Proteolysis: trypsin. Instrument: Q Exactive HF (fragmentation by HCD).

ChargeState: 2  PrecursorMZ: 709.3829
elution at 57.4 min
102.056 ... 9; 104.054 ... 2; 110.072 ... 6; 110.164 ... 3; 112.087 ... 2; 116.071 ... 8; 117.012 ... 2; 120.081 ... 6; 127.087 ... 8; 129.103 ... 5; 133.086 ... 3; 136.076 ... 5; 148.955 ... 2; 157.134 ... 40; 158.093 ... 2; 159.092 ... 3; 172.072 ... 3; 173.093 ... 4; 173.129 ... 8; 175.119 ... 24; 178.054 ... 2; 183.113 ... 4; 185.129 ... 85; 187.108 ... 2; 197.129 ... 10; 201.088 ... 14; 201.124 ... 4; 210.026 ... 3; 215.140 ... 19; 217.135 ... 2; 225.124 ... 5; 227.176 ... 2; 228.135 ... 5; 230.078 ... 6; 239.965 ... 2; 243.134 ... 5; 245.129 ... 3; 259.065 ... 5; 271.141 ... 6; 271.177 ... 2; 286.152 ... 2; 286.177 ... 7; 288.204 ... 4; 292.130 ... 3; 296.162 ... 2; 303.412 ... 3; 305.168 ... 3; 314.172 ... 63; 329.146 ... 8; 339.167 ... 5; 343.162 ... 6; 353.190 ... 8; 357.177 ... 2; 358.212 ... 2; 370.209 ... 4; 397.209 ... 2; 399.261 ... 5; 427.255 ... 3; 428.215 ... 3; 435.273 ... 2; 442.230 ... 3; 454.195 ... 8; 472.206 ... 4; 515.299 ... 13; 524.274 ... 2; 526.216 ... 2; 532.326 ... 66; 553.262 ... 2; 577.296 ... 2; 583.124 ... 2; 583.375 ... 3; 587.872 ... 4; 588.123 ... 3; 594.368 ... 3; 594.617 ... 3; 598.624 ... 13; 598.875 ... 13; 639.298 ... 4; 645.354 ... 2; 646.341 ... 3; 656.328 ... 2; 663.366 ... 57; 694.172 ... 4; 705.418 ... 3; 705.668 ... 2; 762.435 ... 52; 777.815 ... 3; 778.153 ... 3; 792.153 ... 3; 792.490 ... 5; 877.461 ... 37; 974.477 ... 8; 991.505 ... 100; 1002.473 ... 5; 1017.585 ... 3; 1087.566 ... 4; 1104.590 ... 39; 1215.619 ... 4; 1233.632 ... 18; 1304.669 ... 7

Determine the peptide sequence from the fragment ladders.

Converting the precursor at m/z 709.3829 (2+) to neutral mass gives 1416.751 Da.

Start at 19.018 (water plus a proton) and follow the y series from the C-terminus:
y1 175.119: +156.101 = R
y2 288.204: +113.085 = L/I
y3 435.273: +147.069 = F
y4 532.326: +97.053 = P
y5 663.366: +131.040 = M
y6 762.435: +99.069 = V
y7 877.461: +115.026 = D
y8 991.505: +114.044 = N
y9 1104.590: +113.085 = L/I
y10 1233.632: +129.042 = E
y11 1304.669: +71.037 = A
Step from the last y ion to MH+: 113.09 = L/I

From the N-terminus, the b series, with one proton (1.007) as its origin:
b2 185.129: +184.122 = a gap that could be A + L/I
b3 314.172: +129.043 = E
b4 427.255: +113.083 = L/I
b6 656.328: +229.073 = a gap that could be D + N

We match the spectrum to LAEINDVMPFLR, calculated mass 1416.744 Da. Note that the steps do not separate L from I.

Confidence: high
Marked peaks:
mz,ion
175.119,y1
288.204,y2
435.273,y3
532.326,y4
663.366,y5
762.435,y6
877.461,y7
991.505,y8
1104.590,y9
1233.632,y10
1304.669,y11
185.129,b2
314.172,b3
427.255,b4
656.328,b6
158.093,y1-NH3
271.177,y2-NH3
515.299,y4-NH3
646.341,y5-NH3
974.477,y8-NH3
1087.566,y9-NH3
1215.619,y10-H2O
296.162,b3-H2O
524.274,b5-NH3
639.298,b6-NH3
157.134,a2
286.177,a3
399.261,a4
173.093,internal-AE-CO
201.088,internal-AE
215.140,internal-EI-CO
217.135,internal-PF-CO
225.124,internal-EI-H2O
228.135,internal-IN
230.078,internal-ND
243.134,internal-EI
245.129,internal-PF
329.146,internal-NDV
339.167,internal-EIN-H2O
343.162,internal-IND
357.177,internal-EIN
358.212,internal-PFL
428.215,internal-AEIN
442.230,internal-INDV
472.206,internal-EIND
102.056,imm(E)
104.054,imm(M)
112.087,imm(R-NH3)
120.081,imm(F)